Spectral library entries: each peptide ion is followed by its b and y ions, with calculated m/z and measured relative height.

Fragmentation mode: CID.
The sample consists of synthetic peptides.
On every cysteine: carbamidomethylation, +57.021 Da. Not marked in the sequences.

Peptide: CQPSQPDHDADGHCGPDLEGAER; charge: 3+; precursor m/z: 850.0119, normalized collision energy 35
1947.789;1% y18,
1735.709;1% y16,
1483.623;1% y14,
1445.550;1% b13,
1412.586;1% y13,
1308.491;1% b12,
1297.559;4% y12,
1251.469;4% b11,
1240.537;1% y11,
1194.499;1% y22^2+,
1187.458;3% b22^2+,
1136.443;1% b10,
1130.470;100% y21^2+,
1103.479;8% y10,
1087.419;1% b20^2+,
1081.943;5% y20^2+,
1065.405;2% b9,
1038.427;1% y19^2+,
994.387;1% b18^2+,
974.398;48% y18^2+,
950.378;1% b8,
943.448;8% y9,
937.844;7% b17^2+,
925.872;1% y17^2+,
886.427;5% y8,
880.331;1% b16^2+,
868.358;12% y16^2+,
813.320;1% b7,
803.294;3% b14^2+,
799.829;2% y15^2+,
789.374;1% y7,
742.315;7% y14^2+,
723.279;4% b13^2+,
706.797;3% y13^2+,
698.293;1% b6,
674.347;11% y6,
654.749;1% b12^2+,
649.283;17% y12^2+,
620.772;2% y11^2+,
601.240;3% b5,
561.263;2% y5,
552.243;1% y10^2+,
533.206;1% b9^2+,
473.181;1% b4,
472.228;1% y9^2+,
443.717;1% y8^2+,
432.220;4% y4,
395.190;1% y7^2+,
386.149;1% b3,
375.199;1% y3,
304.162;1% y2,
289.096;6% b2

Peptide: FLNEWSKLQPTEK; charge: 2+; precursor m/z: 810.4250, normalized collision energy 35
1473.737;10% b12,
1472.774;1% y12,
1359.690;15% y11,
1344.695;7% b11,
1245.647;15% y10,
1243.647;3% b10,
1146.594;100% b9,
1116.605;54% y9,
1018.536;31% b8,
930.525;69% y8,
905.452;8% b7,
843.493;25% y7,
777.357;18% b6,
737.372;13% b12^2+,
736.891;11% y12^2+,
715.398;38% y6,
690.325;14% b5,
680.349;67% y11^2+,
623.327;5% y10^2+,
622.327;1% b10^2+,
602.314;12% y5,
558.806;7% y9^2+,
504.245;12% b4,
474.256;93% y4,
453.229;1% b7^2+,
422.250;1% y7^2+,
377.203;6% y3,
375.203;7% b3,
358.203;1% y6^2+,
276.155;5% y2,
261.160;4% b2

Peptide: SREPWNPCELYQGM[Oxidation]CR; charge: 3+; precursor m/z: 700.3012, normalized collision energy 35
1560.690;1% b12,
1432.631;4% b11,
1329.538;3% y10,
1269.568;10% b10,
1232.486;1% y9,
1156.484;6% b9,
1072.455;8% y8,
1027.441;4% b8,
962.892;6% b15^2+,
943.412;15% y7,
928.382;5% y14^2+,
882.877;24% b14^2+,
867.411;2% b7,
863.860;4% y13^2+,
830.328;51% y6,
815.334;1% y12^2+,
809.359;14% b13^2+,
780.849;100% b12^2+,
770.358;57% b6,
722.294;11% y11^2+,
716.819;72% b11^2+,
667.265;76% y5,
665.273;100% y10^2+,
656.315;25% b5,
635.288;84% b10^2+,
616.746;3% y9^2+,
578.746;26% b9^2+,
539.206;81% y4,
536.731;2% y8^2+,
514.224;10% b8^2+,
482.185;8% y3,
472.210;6% y7^2+,
470.236;2% b4,
434.209;4% b7^2+,
415.668;11% y6^2+,
385.683;4% b6^2+,
373.183;3% b3,
335.150;11% y2,
334.136;6% y5^2+,
328.661;1% b5^2+,
270.107;1% y4^2+,
244.140;3% b2

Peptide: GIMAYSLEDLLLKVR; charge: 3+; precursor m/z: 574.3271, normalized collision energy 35
1319.692;1% b12,
1206.608;1% b11,
1093.523;1% b10,
985.604;1% y8,
980.439;1% b9,
865.412;1% b8,
856.561;1% y7,
832.476;1% y14^2+,
775.934;100% y13^2+,
773.931;1% b14^2+,
741.535;1% y6,
736.370;1% b7,
724.397;1% b13^2+,
710.414;42% y12^2+,
674.895;33% y11^2+,
628.450;1% y5,
623.286;1% b6,
593.364;8% y10^2+,
549.848;4% y9^2+,
536.254;3% b5,
515.366;1% y4,
493.306;2% y8^2+,
428.784;1% y7^2+,
402.282;1% y3,
373.190;5% b4,
371.271;1% y6^2+,
314.729;1% y5^2+,
302.153;4% b3,
274.187;1% y2,
258.187;1% y4^2+,
175.119;1% y1,
171.113;2% b2

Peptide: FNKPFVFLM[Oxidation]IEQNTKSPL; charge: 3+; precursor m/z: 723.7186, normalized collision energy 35
1725.867;1% b14,
1682.882;1% y14,
1624.819;1% b13,
1535.814;1% y13,
1510.776;1% b12,
1382.718;3% b11,
1289.677;1% y11,
1253.675;2% b10,
1176.593;3% y10,
1140.591;6% b9,
1029.557;10% y9,
1011.540;5% y17^2+,
993.556;12% b8,
954.519;56% y16^2+,
916.473;21% y8,
890.471;14% y15^2+,
880.472;14% b7,
863.437;36% b14^2+,
841.945;2% y14^2+,
812.913;12% b13^2+,
787.431;13% y7,
768.411;3% y13^2+,
755.892;17% b12^2+,
733.403;17% b6,
691.862;25% b11^2+,
659.372;46% y6,
645.342;20% y11^2+,
634.335;15% b5,
627.341;19% b10^2+,
588.800;9% y10^2+,
570.799;9% b9^2+,
545.329;16% y5,
515.282;7% y9^2+,
497.281;8% b8^2+,
487.266;2% b4,
458.740;2% y8^2+,
444.282;18% y4,
440.739;1% b7^2+,
394.219;46% y7^2+,
390.214;7% b3,
367.205;1% b6^2+,
330.190;1% y6^2+,
316.187;51% y3,
262.119;2% b2,
244.137;1% b4^2+,
229.155;100% y2,
222.644;1% y4^2+

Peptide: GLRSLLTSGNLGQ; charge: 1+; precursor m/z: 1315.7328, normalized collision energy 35
1258.711;6% y12,
1169.664;100% b12,
1145.627;16% y11,
1112.642;10% b11,
999.558;15% b10,
989.526;3% y10,
902.494;15% y9,
885.515;7% b9,
828.494;6% b8,
789.410;3% y8,
741.462;4% b7,
676.326;4% y7,
640.414;4% b6,
575.278;2% y6,
527.330;2% b5,
488.246;1% y5,
431.225;1% y4,
414.246;1% b4

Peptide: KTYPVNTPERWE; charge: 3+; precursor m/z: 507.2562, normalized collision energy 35
1030.520;1% b9,
1030.495;1% y8,
931.427;2% y7,
901.478;1% b8,
817.384;9% y6,
804.425;22% b7,
716.336;100% y5,
703.377;30% b6,
696.333;6% y11^2+,
686.854;21% b11^2+,
645.809;1% y10^2+,
619.283;9% y4,
593.814;7% b10^2+,
589.334;33% b5,
564.278;5% y9^2+,
515.764;1% b9^2+,
515.751;1% y8^2+,
490.266;23% b4,
490.241;23% y3,
466.217;18% y7^2+,
451.243;2% b8^2+,
409.196;16% y6^2+,
402.716;77% b7^2+,
393.213;24% b3,
358.672;81% y5^2+,
352.192;4% b6^2+,
334.140;4% y2,
310.145;1% y4^2+,
295.171;5% b5^2+,
245.637;1% b4^2+,
245.624;1% y3^2+,
230.150;2% b2,
197.110;1% b3^2+,
148.060;2% y1

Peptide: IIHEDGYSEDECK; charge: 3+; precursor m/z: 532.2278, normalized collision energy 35
1288.533;1% b11,
1159.490;1% b10,
1044.463;1% b9,
987.372;1% y8,
930.351;1% y7,
915.421;8% b8,
828.389;45% b7,
767.288;40% y6,
741.296;3% y12^2+,
724.785;10% b12^2+,
684.754;5% y11^2+,
680.256;36% y5,
665.325;11% b6,
644.770;10% b11^2+,
616.225;1% y10^2+,
608.304;4% b5,
580.249;24% b10^2+,
551.213;66% y4,
522.735;100% b9^2+,
494.190;4% y8^2+,
493.277;5% b4,
465.679;11% y7^2+,
458.214;21% b8^2+,
436.186;17% y3,
414.698;18% b7^2+,
384.147;65% y6^2+,
364.234;6% b3,
340.631;8% y5^2+,
333.166;1% b6^2+,
307.143;9% y2,
304.656;1% b5^2+,
276.110;3% y4^2+,
247.142;1% b4^2+,
227.175;4% b2,
182.621;1% b3^2+,
154.075;1% y2^2+,
147.113;1% y1

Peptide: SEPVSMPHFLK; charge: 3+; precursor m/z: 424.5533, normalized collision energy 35
958.518;1% y8,
859.449;1% y7,
772.417;1% y6,
728.328;1% b7,
641.377;1% y5,
631.276;1% b6,
592.810;1% y10^2+,
563.273;1% b10^2+,
544.324;1% y4,
528.289;100% y9^2+,
506.731;1% b9^2+,
500.235;1% b5,
479.763;1% y8^2+,
433.197;1% b8^2+,
430.228;1% y7^2+,
413.203;2% b4,
407.265;1% y3,
386.712;1% y6^2+,
321.192;1% y5^2+,
314.135;1% b3,
272.666;1% y4^2+,
260.197;1% y2,
217.082;14% b2,
204.136;1% y3^2+,
147.113;1% y1

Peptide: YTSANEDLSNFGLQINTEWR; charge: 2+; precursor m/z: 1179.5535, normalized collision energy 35
1997.909;6% b18,
1935.920;4% y16,
1868.866;4% b17,
1821.877;5% y15,
1767.818;4% b16,
1692.834;16% y14,
1653.776;13% b15,
1577.807;20% y13,
1540.691;17% b14,
1464.723;63% y12,
1412.633;14% b13,
1377.691;40% y11,
1299.549;4% b12,
1263.648;57% y10,
1242.527;21% b11,
1116.580;100% y9,
1095.459;20% b10,
1059.558;29% y8,
1047.498;20% y18^2+,
1003.982;6% y17^2+,
981.416;8% b9,
968.463;5% y16^2+,
946.474;93% y7,
911.442;5% y15^2+,
894.384;10% b8,
818.416;58% y6,
789.407;1% y13^2+,
781.300;7% b7,
705.331;76% y5,
689.349;4% y11^2+,
666.273;3% b6,
632.328;3% y10^2+,
591.289;15% y4,
537.230;5% b5,
490.241;12% y3,
423.187;1% b4,
361.198;10% y2,
352.150;1% b3

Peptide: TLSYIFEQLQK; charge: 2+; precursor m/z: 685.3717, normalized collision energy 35
1268.688;1% y10,
1223.631;34% b10,
1155.604;81% y9,
1095.572;15% b9,
1068.572;25% y8,
982.488;12% b8,
905.509;49% y7,
854.429;9% b7,
792.425;100% y6,
725.387;10% b6,
645.357;33% y5,
634.848;2% y10^2+,
578.318;51% b5,
578.306;51% y9^2+,
534.790;1% y8^2+,
516.314;24% y4,
465.234;9% b4,
453.258;1% y7^2+,
388.255;14% y3,
323.182;1% y5^2+,
302.171;4% b3,
275.171;7% y2,
215.139;8% b2